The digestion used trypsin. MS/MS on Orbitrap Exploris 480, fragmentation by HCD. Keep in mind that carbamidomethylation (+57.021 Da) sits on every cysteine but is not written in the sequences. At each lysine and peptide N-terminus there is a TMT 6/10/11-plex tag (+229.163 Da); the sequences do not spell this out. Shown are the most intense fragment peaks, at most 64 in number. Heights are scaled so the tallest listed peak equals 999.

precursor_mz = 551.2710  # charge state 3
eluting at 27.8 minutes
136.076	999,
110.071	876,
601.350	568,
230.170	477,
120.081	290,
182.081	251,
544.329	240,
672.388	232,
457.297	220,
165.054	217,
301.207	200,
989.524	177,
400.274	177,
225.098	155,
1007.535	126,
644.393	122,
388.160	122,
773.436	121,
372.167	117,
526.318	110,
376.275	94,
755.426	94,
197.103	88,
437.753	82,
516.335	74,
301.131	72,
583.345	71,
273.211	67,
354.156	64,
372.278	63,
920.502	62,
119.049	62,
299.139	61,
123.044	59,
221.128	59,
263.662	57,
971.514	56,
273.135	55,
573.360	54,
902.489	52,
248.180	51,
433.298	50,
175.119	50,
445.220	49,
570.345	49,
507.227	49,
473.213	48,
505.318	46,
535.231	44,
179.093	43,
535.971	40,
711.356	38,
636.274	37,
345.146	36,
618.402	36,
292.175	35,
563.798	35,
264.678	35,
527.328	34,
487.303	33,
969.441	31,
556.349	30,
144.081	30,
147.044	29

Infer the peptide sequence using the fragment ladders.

The uncharged mass of the precursor at m/z 551.2710 (3+) is 1650.791 Da.

The b series is read from the N-terminus and starts from a proton (1.007):
b1 301.207: +300.200 = A with the terminal +229.16
b2 400.274: +99.067 = V
b3 457.297: +57.023 = G
b4 544.329: +87.032 = S
b5 601.350: +57.021 = G
b6 672.388: +71.038 = A
b7 773.436: +101.048 = T
b8 920.502: +147.066 = F
b9 1007.535: +87.033 = S
From the last b ion to the whole peptide (MH+, less water): 626.25 = an unresolved gap

Partial sequence: AVGSGATFS[626.25 Da].

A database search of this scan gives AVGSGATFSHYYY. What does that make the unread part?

626.25: HYYY, 626.249 by calculation
Calculated mass 1650.788 Da; observed 1650.791 Da.

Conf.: very strong, 99%
Fragment matches:
ion	m/z
Imm-H	110.07
Imm-F	120.08
Imm-Y	136.08
y1	182.08
int. SH-CO	197.10
int. SH	225.10
whole tag	230.17
int. HY-CO	273.14
a1	273.21
int. HY	301.13
b1	301.21
y2	345.15
int. FSH-H2O	354.16
int. FSH	372.17
a2	372.28
int. SHY	388.16
b2	400.27
b3	457.30
int. TFSH	473.21
a4	516.34
b4-H2O	526.32
int. FSHY	535.23
b4	544.33
b10-H2O++	563.80
a5	573.36
b5-H2O	583.35
b5	601.35
a6	644.39
b6	672.39
b7-H2O	755.43
b7	773.44
b8-H2O	902.49
b8	920.50
b9-H2O	989.52
b9	1007.54